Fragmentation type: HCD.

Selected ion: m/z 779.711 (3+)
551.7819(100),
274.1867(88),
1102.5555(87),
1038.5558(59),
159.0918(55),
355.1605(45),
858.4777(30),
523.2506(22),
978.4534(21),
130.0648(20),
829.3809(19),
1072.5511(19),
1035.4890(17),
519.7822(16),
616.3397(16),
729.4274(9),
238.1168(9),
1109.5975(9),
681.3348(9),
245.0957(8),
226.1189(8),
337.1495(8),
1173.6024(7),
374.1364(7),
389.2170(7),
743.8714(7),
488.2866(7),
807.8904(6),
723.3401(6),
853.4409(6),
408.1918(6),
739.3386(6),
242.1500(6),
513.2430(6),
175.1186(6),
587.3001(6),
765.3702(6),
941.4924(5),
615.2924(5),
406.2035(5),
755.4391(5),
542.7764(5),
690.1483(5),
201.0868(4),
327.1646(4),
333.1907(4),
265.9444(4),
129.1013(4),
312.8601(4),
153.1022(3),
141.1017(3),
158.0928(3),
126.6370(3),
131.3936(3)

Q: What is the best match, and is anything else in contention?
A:
  EAPGAEPAPSAWAPM[+15.9949]ELQVDVR (confidence 0.99)

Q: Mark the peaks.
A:
- 158.0928: y(1)-NH3
- 159.0918: imm W
- 175.1186: y(1)
- 201.0868: b(2)
- 226.1189: int(APG)
- 242.1500: int(LQ)
- 245.0957: int(PM[+15.9949])
- 274.1867: y(2)
- 327.1646: a(4)
- 337.1495: b(4)-H2O
- 355.1605: b(4)
- 374.1364: int(PM[+15.9949]E)
- 389.2170: y(3)
- 408.1918: b(5)-H2O
- 488.2866: y(4)
- 513.2430: int(PSAWA)
- 519.7822: y(9)-CH4SO^2
- 523.2506: int(PGAEPA)
- 542.7764: y(9)-H2O^2
- 551.7819: y(9)^2
- 587.3001: y(10)^2
- 616.3397: y(5)
- 723.3401: b(8)
- 729.4274: y(6)
- 807.8904: y(14)^2
- 858.4777: y(7)
- 978.4534: b(11)
- 1038.5558: y(9)-CH4SO
- 1102.5555: y(9)
- 1109.5975: y(10)-CH4SO
- 1173.6024: y(10)

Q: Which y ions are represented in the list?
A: y1, y2, y3, y4, y5, y6, y7, y9, y10 and y14.

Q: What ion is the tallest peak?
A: The ion y(9)^2 accounts for m/z 551.7819: the last 9 residues (PMELQVDVR), charge 2+.

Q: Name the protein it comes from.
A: Killer cell lectin-like receptor subfamily G member 2 (KLRG2, A4D1S0), residues 108 to 129.

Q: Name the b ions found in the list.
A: b2, b4, b8 and b11.